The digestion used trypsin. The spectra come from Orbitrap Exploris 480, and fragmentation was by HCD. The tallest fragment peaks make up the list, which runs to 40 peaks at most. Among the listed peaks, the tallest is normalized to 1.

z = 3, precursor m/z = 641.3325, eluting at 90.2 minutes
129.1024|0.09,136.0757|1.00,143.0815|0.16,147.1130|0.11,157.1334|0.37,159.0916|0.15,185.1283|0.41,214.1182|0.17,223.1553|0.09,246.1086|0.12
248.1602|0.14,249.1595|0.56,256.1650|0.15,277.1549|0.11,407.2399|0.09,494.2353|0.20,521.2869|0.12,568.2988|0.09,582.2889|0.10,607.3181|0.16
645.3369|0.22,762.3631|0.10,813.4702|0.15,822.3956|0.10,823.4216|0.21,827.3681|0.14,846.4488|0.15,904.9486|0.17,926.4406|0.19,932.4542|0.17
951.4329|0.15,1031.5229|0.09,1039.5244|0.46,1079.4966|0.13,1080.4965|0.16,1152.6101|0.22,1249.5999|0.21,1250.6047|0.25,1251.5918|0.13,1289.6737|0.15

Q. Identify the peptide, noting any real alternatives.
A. {"IYADGIHILVNMNGYTK": "99%"}

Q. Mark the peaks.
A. immonium Y (136.08) | a2 (249.16) | y9 (1039.52) | y11++ (645.34) | y10 (1152.61) | y15++ (823.42) | y8 (926.44) | y16++ (904.95) | internal VN (214.12) | y11 (1289.67) | y2 (248.16) | y7 (827.37) | b2 (277.15) | y1 (147.11) | y5 (582.29) | y10-NH3++ (568.30) | y1-H2O (129.10)

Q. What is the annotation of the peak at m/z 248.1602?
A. You are looking at y2 at m/z 248.1602, which corresponds to the last 2 residues (TK), charge 1+.